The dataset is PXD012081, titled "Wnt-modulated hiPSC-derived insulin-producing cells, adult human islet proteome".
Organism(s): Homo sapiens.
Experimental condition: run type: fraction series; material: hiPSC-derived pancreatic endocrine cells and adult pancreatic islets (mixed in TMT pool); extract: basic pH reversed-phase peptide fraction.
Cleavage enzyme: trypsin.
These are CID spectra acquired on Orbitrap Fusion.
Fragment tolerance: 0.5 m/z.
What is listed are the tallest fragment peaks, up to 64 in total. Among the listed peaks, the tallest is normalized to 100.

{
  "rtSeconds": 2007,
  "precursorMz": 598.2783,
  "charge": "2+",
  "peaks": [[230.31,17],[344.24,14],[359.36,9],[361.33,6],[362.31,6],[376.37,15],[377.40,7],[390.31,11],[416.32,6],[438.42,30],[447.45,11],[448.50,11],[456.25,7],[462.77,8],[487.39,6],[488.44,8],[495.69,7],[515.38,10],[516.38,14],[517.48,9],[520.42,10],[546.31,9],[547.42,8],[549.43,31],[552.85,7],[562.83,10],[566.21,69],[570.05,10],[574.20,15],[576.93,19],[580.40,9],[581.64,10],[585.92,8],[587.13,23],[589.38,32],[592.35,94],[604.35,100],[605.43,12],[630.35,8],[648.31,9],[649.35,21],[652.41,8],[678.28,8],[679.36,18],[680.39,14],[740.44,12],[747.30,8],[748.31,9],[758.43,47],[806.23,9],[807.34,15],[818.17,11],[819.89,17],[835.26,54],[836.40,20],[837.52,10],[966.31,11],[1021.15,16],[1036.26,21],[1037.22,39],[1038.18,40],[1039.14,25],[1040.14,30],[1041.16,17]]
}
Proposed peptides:
#1 (+229.16)-C(+57.02)SDGWWR, almost certain
Modified residues: a TMT 6/10/11-plex tag on the N-terminus and carbamidomethylation on C1 | Elemental formula: C50[13C]4H75N14[15N]O14S | Monoisotopic mass: 1194.5443 Da | Precursor mass error: -1.9 ppm | Neutral mass: 1194.542 Da | Residues whose order the peaks leave open: S2-D3, W6-R7
Labelled peaks: 344.24 = y2-NH3+, 361.33 = y2+, 390.31 = b1+, 574.20 = b3-H2O+, 589.38 = precursor-H2O++, 592.35 = b3+, 604.35 = y4+, 605.43 = y4+ iso1, 649.35 = b4+, 835.26 = b5+, 836.40 = b5+ iso1